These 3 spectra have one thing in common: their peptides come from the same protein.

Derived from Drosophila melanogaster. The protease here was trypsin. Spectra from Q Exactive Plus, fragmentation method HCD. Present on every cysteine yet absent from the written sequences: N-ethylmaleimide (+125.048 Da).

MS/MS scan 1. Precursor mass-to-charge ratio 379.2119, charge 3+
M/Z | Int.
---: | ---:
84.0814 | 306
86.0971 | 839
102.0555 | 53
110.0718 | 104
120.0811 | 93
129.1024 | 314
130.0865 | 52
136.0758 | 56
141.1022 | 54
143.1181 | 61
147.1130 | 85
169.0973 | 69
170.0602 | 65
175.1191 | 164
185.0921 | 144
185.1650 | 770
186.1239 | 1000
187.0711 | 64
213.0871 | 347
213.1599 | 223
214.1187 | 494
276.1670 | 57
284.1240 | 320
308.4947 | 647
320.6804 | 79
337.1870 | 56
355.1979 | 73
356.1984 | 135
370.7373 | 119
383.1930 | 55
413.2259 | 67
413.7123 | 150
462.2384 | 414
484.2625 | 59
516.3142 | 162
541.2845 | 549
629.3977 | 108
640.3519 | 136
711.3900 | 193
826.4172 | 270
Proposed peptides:
1) VLPDAVGAHTR | firm, 99%
Fragment annotation:
- Imm-L/I, 86.10
- Imm-H, 110.07
- y1+, 175.12
- internal PD-CO, 185.09
- a2+, 185.17
- internal DA, 187.07
- internal PD, 213.09
- b2+, 213.16
- y2+, 276.17
- internal PDA, 284.12
- y9+++, 308.49
- y6++, 320.68
- y7++, 356.20
- internal PDAV, 383.19
- y3+, 413.23
- y8++, 413.71
- y9++, 462.24
- y4+, 484.26
- y5+, 541.28
- y6+, 640.35
- y7+, 711.39
- y8+, 826.42

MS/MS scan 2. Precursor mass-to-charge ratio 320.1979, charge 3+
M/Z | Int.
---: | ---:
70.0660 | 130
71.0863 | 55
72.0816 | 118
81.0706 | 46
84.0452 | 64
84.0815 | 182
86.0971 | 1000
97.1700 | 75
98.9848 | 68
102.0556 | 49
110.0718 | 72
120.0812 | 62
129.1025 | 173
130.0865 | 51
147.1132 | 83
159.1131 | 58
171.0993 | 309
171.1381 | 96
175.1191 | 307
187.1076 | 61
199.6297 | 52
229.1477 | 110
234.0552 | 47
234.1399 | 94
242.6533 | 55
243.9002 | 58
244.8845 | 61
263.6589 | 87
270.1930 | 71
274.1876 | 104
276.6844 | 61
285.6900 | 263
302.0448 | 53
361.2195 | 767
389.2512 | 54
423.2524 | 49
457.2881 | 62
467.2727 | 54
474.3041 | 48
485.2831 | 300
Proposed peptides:
1) LRQSLSVR | firm, 99%
Fragment annotation:
- Imm-V, 72.08
- Imm-Q-NH3, 84.05
- Imm-L/I, 86.10
- internal SV-CO, 159.11
- y1+, 175.12
- internal SV, 187.11
- b3++, 199.63
- b4-H2O++, 234.14
- b2+, 270.19
- y2+, 274.19
- y3+, 361.22
- y7++, 423.25
- a4+, 457.29
- b4-H2O+, 467.27
- y4+, 474.30
- b4+, 485.28

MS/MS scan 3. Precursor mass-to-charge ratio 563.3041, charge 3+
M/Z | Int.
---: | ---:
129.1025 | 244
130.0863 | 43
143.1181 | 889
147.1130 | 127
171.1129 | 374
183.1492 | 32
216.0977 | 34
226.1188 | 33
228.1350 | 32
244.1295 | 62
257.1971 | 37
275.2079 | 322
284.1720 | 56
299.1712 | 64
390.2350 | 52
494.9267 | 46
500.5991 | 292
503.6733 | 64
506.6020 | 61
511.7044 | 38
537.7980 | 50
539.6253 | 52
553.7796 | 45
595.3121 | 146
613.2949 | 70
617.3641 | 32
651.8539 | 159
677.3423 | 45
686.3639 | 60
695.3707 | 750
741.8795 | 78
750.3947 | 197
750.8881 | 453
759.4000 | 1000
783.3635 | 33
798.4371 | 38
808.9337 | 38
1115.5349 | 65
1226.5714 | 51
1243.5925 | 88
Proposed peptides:
1) AVQSIDREATNIDKK | firm, 99%
Fragment annotation:
- y1-H2O+, 129.10
- y1-NH3+, 130.09
- a2+, 143.12
- y1+, 147.11
- b2+, 171.11
- internal QS, 216.10
- internal VQ, 228.14
- internal DK, 244.13
- y2-H2O+, 257.20
- y2+, 275.21
- b3+, 299.17
- y3+, 390.24
- y13+++, 506.60
- y9++, 537.80
- y14+++, 539.63
- y10++, 595.31
- y5+, 617.36
- y11++, 651.85
- y12-H2O++, 686.36
- y12++, 695.37
- y13-H2O++, 750.39
- y13-NH3++, 750.89
- y13++, 759.40
- y14++, 808.93

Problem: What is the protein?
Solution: Mitochondrial proton/calcium exchanger protein (Letm1, P91927).

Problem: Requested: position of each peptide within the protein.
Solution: LRQSLSVR (278-285), VLPDAVGAHTR (467-477), AVQSIDREATNIDKK (715-729).

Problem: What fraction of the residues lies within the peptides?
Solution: They cover 34 of 1013 residues (3%).